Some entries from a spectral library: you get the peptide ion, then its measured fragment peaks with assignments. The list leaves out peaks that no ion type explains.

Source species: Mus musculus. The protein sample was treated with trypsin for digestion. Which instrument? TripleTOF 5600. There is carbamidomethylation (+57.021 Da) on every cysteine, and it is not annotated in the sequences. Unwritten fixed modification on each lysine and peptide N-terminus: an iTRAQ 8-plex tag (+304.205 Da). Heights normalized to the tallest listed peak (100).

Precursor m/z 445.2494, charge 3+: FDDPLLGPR
- 158.092 / 33 "y1-NH3+"
- 175.118 / 54 "y1+"
- 255.145 / 34 "y2-NH3+"
- 305.211 / 17 "intact tag"
- 312.166 / 31 "y3-NH3+"
- 329.193 / 46 "y3+"
- 425.250 / 14 "y4-NH3+"
- 442.276 / 100 "y4+"
- 452.280 / 20 "b1+"
- 555.359 / 33 "y5+"
- 567.304 / 37 "b2+"
- 652.417 / 34 "y6+"
- 682.336 / 96 "b3+"
Confidence: almost certain

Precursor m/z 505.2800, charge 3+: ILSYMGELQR
- 136.074 / 73 "imm(Y)"
- 175.120 / 91 "y1+"
- 286.148 / 25 "y2-NH3+"
- 390.295 / 25 "a1+"
- 399.236 / 20 "y3-NH3+"
- 416.263 / 35 "y3+"
- 418.302 / 100 "b1+"
- 531.386 / 25 "b2+"
- 600.408 / 30 "b3-H2O+"
- 602.331 / 71 "y5+"
- 733.365 / 50 "y6+"
- 896.422 / 20 "y7+"
- 983.457 / 25 "y8+"
Confidence: almost certain